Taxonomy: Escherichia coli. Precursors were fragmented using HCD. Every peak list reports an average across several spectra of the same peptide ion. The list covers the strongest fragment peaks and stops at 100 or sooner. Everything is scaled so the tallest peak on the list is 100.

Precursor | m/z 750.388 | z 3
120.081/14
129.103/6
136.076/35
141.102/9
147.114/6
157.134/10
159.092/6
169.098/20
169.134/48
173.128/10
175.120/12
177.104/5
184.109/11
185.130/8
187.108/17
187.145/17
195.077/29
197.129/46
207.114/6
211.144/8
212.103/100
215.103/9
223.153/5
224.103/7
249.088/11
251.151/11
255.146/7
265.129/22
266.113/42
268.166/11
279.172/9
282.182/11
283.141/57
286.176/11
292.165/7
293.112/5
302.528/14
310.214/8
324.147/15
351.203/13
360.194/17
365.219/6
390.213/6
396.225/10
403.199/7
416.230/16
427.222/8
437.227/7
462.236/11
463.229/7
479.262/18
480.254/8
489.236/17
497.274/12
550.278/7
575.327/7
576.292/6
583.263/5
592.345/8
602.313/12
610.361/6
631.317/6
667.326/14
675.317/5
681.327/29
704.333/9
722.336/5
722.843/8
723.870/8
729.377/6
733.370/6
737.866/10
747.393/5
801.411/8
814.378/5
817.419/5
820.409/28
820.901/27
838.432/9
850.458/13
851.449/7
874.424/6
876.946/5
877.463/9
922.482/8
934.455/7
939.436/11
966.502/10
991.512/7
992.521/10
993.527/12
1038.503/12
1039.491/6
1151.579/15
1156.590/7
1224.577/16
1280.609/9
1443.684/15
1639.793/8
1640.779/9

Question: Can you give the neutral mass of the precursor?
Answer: M = (m/z − 1.00728) × 3 = 2248.142 Da.

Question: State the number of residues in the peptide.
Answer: Number of residues: 20.

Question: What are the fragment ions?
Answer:
279.172: y2+
416.230: y3+
602.313: y4+
838.432: y6+
966.502: y8+
1151.579: y10+
576.292: y10++
1280.609: y11+
1443.684: y12+
722.336: y12++
1639.793: y14+
820.409: y14++
876.946: y15++
212.103: b2+
283.141: b3+
396.225: b4+
497.274: b5+
610.361: b6+
195.077: b2-NH3+
265.129: b3-H2O+
266.113: b3-NH3+
479.262: b5-H2O+
480.254: b5-NH3+
592.345: b6-H2O+
184.109: a2+
255.146: a3+
141.102: int(PA-CO)
157.134: int(AI-CO)
169.098: int(PA)
169.134: int(PV-CO)
185.130: int(AI)
197.129: int(PV)
211.144: int(LP)
223.153: int(HL-CO)
251.151: int(HL)
268.166: int(AIT-H2O)
282.182: int(PAI)
286.176: int(AIT)
293.112: int(YE)
310.214: int(LPV)
324.147: int(WH)
360.194: int(PVY)
437.227: int(WHL)
489.236: int(PVYE)
120.081: immonium F
136.076: immonium Y
159.092: immonium W
722.843: y12++ 13C
820.901: y14++ 13C
877.463: y15++ 13C
1640.779: y14+ 13C

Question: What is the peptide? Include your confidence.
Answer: NPAITLPVYEGQGAHVWHLF
Confidence in the match: very strong, 99%
Competing matches: none

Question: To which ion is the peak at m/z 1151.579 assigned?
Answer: m/z 1151.579 corresponds to y10+, i.e. the last 10 residues (GQGAHVWHLF), charge 1+.

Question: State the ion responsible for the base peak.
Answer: m/z 212.103 represents b2+, namely the first 2 residues (NP), charge 1+.

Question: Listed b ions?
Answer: b2, b3, b4, b5 and b6.

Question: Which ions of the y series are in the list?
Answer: y2, y3, y4, y6, y8, y10, y11, y12, y14 and y15.